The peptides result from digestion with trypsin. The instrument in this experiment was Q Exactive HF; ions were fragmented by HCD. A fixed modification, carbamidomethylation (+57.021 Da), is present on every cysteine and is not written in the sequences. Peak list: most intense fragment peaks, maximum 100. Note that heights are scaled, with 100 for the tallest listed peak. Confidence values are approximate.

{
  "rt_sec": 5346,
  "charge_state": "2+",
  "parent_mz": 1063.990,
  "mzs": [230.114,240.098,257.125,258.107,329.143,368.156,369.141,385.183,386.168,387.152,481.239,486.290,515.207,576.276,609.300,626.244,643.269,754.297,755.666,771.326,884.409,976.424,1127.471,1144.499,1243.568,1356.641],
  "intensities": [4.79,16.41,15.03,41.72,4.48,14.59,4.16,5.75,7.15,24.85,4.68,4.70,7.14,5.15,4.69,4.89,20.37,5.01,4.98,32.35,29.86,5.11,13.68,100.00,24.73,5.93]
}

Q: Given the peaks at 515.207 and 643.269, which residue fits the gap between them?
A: Gap 128.062: glutamine (Q), residue mass 128.059.

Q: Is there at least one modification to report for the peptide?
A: Yes; acetylation on the N-terminus.

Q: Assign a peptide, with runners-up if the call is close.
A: [+42.0106]-SGAEQQQIVPANNGDENWK
Chance of being right: 99%

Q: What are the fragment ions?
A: a3 at 230.114, b3-H2O at 240.098, int(QQ) at 257.125, b3 at 258.107, int(AEQ) at 329.143, int(EQQ-H2O) at 368.156, b4-H2O at 369.141, int(QQQ) at 385.183, int(EQQ) at 386.168, b4 at 387.152, b5 at 515.207, y4 at 576.276, b6-NH3 at 626.244, b6 at 643.269, b7-NH3 at 754.297, b7 at 771.326, b8 at 884.409, y8 at 976.424, y10-NH3 at 1127.471, y10 at 1144.499, y11 at 1243.568, y12 at 1356.641

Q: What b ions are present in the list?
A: b3, b4, b5, b6, b7 and b8.

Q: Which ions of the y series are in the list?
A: y4, y8, y10, y11 and y12.

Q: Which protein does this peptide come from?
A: ATP-dependent RNA helicase cgh-1 (cgh-1, Q95YF3), residues 2 to 20.